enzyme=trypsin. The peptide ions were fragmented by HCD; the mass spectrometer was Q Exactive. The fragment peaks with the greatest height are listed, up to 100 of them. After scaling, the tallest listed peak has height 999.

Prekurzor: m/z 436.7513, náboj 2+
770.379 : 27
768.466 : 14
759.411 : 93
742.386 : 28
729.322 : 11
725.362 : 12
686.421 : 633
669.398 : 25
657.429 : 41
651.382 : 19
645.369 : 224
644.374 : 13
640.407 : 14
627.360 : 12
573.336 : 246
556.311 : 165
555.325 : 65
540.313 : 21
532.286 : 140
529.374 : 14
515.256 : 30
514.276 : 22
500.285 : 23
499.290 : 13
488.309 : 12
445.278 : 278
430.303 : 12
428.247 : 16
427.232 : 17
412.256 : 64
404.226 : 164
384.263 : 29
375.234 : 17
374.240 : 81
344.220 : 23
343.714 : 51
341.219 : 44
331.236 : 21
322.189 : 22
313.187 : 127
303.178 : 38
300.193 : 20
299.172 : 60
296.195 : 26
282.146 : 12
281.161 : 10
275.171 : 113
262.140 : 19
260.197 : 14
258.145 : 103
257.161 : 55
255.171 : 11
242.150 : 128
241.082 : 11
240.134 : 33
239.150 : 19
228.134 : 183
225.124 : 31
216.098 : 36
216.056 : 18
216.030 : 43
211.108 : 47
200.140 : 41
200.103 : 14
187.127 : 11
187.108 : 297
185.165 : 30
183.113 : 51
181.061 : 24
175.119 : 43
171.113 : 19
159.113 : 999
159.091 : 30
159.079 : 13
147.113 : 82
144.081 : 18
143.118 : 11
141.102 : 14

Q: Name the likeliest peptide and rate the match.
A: LNLQTGAR (confident)

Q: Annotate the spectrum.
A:
- 175.12: y1
- 200.14: a2
- 211.11: b2-NH3
- 228.13: b2
- 303.18: y3
- 341.22: b3
- 404.23: y4
- 514.28: y5-H2O
- 515.26: y5-NH3
- 532.29: y5
- 627.36: y6-H2O
- 645.37: y6
- 742.39: y7-NH3
- 759.41: y7
Looks chimeric with: SVIQAVQK/2 at m/z 436.76, with y1 147.11, b2 187.11, y2 275.17, b3 300.19, y3 374.24, y4 445.28, b5 499.29, y5 573.34, y6 686.42